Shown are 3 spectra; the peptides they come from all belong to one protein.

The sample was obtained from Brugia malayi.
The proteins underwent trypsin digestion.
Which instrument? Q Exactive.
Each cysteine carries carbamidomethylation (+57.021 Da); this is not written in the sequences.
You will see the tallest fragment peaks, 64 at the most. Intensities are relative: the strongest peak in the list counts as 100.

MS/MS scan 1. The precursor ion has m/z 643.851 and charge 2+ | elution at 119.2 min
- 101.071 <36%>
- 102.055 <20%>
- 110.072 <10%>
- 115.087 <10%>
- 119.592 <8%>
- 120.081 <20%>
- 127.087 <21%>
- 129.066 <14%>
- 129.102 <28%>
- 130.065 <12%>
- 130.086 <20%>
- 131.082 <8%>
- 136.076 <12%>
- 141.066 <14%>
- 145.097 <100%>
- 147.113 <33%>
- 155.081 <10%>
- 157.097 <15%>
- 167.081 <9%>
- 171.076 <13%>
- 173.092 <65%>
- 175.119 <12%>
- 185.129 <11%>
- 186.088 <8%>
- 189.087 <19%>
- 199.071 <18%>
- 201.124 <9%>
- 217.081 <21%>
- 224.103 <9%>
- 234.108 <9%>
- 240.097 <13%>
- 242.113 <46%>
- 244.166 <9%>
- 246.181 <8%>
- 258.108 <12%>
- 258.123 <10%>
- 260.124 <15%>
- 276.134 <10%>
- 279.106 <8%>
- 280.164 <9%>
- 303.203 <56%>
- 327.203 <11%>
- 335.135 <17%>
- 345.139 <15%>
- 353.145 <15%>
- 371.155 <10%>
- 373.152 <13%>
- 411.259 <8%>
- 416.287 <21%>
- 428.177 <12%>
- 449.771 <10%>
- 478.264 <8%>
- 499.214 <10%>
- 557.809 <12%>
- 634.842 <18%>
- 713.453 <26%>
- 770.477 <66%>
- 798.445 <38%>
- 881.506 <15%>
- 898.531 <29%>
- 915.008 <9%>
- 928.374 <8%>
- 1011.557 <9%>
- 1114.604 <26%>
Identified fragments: 147.11 (y1 +K) | 246.18 (y2 +V) | 303.20 (y3 +G) | 416.29 (y4 +I) | 713.45 (y7 +PSL) | 770.48 (y8 +G) | 898.53 (y9 +Q) | 449.77 (y9++) | 1114.60 (y11 +SE) | 557.81 (y11++) | 173.09 (b2 +TA) | 260.12 (b3 +S) | 129.10 (y1-H2O) | 130.09 (y1-NH3) | 881.51 (y9-NH3) | 155.08 (b2-H2O) | 242.11 (b3-H2O) | 371.16 (b4-H2O) | 499.21 (b5-H2O) | 145.10 (a2) | 634.84 (precursor-H2O++) | 157.10 (int. GV) | 186.09 (int. QG) | 189.09 (int. SE-CO) | 199.07 (int. SE-H2O) | 201.12 (int. SL) | 217.08 (int. SE) | 240.10 (int. EQ-H2O) | 258.11 (int. EQ) | 345.14 (int. SEQ) | 411.26 (int. PSLI) | 101.07 (immonium Q) | 102.06 (immonium E)
Top candidate: TASEQGPSLIGVK
Probability correct: 99%

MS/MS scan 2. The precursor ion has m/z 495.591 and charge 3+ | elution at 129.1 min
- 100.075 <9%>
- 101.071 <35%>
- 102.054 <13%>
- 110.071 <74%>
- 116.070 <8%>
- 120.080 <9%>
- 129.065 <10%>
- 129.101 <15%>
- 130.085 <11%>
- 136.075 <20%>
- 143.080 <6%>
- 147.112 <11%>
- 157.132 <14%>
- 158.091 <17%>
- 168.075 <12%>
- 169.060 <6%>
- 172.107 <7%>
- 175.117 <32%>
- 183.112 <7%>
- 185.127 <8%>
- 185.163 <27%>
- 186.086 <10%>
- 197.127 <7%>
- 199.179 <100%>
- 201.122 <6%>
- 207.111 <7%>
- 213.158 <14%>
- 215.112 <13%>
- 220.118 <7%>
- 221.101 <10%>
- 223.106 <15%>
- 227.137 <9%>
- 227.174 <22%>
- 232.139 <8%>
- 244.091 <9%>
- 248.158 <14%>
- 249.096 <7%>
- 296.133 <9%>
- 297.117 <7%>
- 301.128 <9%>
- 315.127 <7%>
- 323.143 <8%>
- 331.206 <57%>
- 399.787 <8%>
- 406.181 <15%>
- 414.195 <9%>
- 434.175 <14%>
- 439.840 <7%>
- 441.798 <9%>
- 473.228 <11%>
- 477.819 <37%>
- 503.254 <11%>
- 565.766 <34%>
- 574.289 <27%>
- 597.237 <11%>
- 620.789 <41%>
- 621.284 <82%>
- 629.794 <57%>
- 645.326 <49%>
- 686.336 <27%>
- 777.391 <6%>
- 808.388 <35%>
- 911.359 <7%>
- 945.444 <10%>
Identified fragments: 175.12 (y1 +R) | 232.14 (y2 +G) | 331.21 (y3 +V) | 503.25 (y5 +GD) | 574.29 (y6 +A) | 645.33 (y7 +A) | 808.39 (y8 +Y) | 945.44 (y9 +H) | 473.23 (y9++) | 565.77 (y11++ +GQ) | 629.79 (y12++ +Q) | 686.34 (y13++ +I) | 227.17 (b2 +LI) | 158.09 (y1-NH3) | 215.11 (y2-NH3) | 620.79 (y12-H2O++) | 621.28 (y12-NH3++) | 199.18 (a2) | 129.07 (int. AG) | 143.08 (int. AA) | 186.09 (int. QG) | 244.09 (int. AGD) | 301.13 (int. HY) | 315.13 (int. AAGD) | 323.14 (int. GQH) | 101.07 (immonium Q) | 110.07 (immonium H) | 136.08 (immonium Y)
Top candidate: LIQGQHYAAGDVGR
Probability correct: 99%

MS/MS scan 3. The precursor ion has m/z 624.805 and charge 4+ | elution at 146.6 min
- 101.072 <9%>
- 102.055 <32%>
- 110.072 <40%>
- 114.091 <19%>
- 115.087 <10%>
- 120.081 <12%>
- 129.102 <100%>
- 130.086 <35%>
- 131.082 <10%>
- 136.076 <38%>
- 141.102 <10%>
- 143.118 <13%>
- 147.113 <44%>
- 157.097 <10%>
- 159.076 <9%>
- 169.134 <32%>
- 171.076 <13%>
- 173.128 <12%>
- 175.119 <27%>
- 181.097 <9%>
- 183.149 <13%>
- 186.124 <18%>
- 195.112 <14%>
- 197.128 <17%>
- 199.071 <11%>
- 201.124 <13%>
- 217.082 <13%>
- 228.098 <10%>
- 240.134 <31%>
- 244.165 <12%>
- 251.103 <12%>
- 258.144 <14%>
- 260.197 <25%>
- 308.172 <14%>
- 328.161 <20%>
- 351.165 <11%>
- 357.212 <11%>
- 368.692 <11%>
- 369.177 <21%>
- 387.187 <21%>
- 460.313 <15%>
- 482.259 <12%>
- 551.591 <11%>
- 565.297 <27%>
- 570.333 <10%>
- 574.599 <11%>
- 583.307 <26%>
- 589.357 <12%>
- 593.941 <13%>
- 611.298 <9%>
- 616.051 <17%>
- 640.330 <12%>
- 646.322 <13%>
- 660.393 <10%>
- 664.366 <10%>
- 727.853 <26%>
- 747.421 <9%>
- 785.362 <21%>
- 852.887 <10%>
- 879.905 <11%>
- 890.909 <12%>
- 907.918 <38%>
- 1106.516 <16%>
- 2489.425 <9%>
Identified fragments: 147.11 (y1 +K) | 260.20 (y2 +L) | 460.31 (y4 +SL) | 589.36 (y5 +E) | 660.39 (y6 +A) | 747.42 (y7 +S) | 1106.52 (y10 +DED) | 646.32 (y12++ +GK) | 727.85 (y13++ +Y) | 785.36 (y14++ +D) | 907.92 (y17++ +GST) | 258.14 (b2 +EK) | 387.19 (b3 +E) | 583.31 (b5 +PV) | 129.10 (y1-H2O) | 130.09 (y1-NH3) | 240.13 (b2-H2O) | 369.18 (b3-H2O) | 565.30 (b5-H2O) | 664.37 (b6-H2O) | 102.06 (a1) | 131.08 (int. SA-CO) | 157.10 (int. VG) | 159.08 (int. SA) | 169.13 (int. PV-CO) | 173.13 (int. SL-CO) | 186.12 (int. GK) | 197.13 (int. PV) | 199.07 (int. TD-H2O) | 201.12 (int. SL) | 217.08 (int. TD) | 136.08 (immonium Y)
Top candidate: EKEPVVGSTDYGKDEDSAESLLK
Probability correct: 99%

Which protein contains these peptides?
BMA-SPC-1 (Bma-spc-1, A0A0H5S2L4).